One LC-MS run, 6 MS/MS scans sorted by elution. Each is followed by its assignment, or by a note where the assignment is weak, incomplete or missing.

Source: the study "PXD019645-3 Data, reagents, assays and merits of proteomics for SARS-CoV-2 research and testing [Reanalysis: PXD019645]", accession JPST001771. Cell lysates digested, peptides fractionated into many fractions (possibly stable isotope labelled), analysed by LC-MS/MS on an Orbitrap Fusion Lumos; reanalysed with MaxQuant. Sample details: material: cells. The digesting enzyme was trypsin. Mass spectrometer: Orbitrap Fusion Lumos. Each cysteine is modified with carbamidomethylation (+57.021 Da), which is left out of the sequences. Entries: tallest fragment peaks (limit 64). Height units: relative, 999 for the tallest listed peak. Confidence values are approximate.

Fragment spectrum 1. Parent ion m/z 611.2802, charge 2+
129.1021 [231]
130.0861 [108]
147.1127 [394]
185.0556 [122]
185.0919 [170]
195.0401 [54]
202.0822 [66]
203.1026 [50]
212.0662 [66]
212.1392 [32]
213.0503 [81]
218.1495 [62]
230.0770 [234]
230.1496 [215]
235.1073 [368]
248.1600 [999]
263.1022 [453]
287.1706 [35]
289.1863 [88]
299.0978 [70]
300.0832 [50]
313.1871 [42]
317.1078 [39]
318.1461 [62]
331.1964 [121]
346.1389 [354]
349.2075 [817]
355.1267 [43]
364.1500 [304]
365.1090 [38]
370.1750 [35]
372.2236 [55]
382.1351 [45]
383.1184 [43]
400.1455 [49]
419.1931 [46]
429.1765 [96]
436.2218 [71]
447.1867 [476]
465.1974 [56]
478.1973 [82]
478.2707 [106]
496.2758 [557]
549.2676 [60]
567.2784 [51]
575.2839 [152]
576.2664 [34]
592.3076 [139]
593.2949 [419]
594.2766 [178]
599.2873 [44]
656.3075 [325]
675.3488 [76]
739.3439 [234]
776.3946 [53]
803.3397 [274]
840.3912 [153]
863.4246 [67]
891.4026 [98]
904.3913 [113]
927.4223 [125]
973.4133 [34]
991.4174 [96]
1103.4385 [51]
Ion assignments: -
Plausible peptides: unknown

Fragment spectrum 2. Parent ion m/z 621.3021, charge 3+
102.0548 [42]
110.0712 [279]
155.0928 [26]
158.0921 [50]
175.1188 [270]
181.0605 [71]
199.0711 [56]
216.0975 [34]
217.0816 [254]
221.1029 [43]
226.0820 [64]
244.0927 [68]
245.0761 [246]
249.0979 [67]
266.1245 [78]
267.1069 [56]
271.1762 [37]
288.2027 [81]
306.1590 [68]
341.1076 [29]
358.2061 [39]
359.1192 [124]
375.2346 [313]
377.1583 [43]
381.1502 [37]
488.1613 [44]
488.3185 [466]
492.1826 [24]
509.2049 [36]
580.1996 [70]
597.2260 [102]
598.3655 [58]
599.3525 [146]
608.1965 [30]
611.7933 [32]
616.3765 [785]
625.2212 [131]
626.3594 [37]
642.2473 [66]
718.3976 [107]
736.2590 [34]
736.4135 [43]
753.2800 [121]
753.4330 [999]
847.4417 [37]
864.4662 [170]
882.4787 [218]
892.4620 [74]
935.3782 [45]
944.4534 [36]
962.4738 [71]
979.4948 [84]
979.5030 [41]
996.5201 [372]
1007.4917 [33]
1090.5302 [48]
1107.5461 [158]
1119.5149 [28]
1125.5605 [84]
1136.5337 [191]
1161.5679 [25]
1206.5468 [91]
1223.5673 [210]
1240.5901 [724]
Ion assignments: -
Plausible peptides: unidentified

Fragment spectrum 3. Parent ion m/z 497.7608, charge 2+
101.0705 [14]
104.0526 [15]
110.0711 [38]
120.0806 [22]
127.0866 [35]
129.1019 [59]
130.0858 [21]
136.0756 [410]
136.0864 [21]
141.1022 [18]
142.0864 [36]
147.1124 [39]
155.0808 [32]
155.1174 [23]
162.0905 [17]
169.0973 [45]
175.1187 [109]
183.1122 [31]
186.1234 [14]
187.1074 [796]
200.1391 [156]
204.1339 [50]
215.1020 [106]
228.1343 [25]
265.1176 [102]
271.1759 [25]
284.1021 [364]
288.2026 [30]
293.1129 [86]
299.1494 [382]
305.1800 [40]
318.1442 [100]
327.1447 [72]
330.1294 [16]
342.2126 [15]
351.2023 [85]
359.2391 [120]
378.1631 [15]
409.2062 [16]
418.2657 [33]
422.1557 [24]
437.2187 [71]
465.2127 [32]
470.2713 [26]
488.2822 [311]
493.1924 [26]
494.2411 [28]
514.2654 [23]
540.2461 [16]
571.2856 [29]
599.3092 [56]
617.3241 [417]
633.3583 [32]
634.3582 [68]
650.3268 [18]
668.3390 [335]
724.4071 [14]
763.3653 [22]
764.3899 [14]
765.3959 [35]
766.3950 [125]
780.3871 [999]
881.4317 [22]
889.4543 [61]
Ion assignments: -
Plausible peptides: no confident match

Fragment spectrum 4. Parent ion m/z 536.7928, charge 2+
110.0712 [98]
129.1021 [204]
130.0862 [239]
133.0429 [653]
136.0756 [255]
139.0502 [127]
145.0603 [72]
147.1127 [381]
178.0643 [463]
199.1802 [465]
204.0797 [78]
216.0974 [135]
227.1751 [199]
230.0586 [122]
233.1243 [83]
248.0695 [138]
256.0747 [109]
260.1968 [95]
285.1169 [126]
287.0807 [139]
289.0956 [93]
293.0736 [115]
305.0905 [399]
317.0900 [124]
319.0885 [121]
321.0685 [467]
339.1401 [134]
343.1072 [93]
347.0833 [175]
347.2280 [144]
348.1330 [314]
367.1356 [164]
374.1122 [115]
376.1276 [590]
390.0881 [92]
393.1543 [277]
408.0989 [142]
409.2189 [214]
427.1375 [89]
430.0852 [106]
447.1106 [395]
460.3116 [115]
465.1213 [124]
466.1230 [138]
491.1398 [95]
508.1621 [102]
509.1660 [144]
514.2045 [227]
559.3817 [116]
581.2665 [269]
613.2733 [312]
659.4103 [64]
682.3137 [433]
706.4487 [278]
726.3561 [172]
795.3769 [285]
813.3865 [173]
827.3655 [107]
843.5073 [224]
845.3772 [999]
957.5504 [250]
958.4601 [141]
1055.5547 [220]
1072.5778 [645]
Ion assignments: -
Plausible peptides: no reliable match

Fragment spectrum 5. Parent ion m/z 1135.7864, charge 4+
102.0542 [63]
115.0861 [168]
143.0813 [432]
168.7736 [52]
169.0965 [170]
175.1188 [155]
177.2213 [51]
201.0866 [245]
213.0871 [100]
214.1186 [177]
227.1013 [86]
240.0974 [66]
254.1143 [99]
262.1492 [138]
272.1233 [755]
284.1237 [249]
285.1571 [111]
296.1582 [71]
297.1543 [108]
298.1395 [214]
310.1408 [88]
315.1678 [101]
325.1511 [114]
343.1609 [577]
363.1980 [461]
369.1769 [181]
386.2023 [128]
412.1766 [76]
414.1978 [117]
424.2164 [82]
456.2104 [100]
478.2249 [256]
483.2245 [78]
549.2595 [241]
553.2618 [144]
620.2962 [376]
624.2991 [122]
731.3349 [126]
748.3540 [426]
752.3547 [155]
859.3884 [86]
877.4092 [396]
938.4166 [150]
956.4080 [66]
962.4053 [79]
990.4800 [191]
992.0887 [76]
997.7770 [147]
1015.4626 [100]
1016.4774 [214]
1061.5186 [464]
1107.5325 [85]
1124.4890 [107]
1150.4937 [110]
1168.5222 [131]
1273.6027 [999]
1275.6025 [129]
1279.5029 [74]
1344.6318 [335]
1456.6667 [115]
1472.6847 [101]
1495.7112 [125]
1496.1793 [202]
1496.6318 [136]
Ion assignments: -
Plausible peptides: unknown

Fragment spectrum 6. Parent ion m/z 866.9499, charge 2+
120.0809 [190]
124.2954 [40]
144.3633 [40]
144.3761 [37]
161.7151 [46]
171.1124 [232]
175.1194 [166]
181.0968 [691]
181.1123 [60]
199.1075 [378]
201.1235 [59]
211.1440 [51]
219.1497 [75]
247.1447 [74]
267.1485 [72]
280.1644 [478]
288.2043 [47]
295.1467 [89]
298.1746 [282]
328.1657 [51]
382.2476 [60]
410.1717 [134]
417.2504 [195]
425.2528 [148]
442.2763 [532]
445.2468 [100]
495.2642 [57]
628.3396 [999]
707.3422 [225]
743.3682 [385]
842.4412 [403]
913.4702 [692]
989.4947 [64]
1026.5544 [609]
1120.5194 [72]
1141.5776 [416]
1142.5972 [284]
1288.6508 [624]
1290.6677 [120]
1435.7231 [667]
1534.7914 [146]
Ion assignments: -
Plausible peptides: no confident match